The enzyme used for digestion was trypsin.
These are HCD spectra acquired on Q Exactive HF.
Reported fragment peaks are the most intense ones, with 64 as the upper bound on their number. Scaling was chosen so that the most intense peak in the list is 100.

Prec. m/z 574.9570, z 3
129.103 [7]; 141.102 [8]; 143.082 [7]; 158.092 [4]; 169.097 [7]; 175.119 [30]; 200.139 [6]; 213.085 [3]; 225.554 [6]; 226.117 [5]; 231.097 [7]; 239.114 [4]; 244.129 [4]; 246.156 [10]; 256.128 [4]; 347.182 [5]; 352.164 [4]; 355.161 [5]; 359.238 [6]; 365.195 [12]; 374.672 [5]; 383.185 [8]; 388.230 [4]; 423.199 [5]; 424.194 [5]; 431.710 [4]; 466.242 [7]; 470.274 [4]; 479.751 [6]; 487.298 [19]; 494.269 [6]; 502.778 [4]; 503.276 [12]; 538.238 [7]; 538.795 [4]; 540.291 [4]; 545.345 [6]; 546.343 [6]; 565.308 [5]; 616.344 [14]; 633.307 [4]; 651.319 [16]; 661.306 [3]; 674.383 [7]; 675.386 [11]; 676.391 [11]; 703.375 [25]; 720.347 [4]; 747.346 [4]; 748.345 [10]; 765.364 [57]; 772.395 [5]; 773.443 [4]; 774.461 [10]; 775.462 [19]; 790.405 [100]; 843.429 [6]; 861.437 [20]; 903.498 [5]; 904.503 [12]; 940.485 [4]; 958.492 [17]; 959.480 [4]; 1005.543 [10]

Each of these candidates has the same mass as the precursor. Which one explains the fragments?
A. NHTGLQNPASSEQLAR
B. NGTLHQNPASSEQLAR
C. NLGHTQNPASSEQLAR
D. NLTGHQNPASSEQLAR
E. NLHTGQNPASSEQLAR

Candidate E, NLHTGQNPASSEQLAR.

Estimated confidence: very strong
Ions assigned:
175.119	y_1
246.156	y_2
359.238	y_3
487.298	y_4
616.344	y_5
703.375	y_6
790.405	y_7
861.437	y_8
958.492	y_9
479.751	y_9++
365.195	b_3
466.242	b_4
651.319	b_6
765.364	b_7
383.185	b_7++
431.710	b_8++
158.092	y_1-NH3
470.274	y_4-NH3
772.395	y_7-H2O
843.429	y_8-H2O
940.485	y_9-H2O
347.182	b_3-H2O
633.307	b_6-H2O
747.346	b_7-H2O
748.345	b_7-NH3
374.672	b_7-NH3++
423.199	b_8-NH3++
200.139	a_2
141.102	internal-PA-CO
169.097	internal-PA
239.114	internal-HT
256.128	internal-PAS
424.194	internal-HTGQ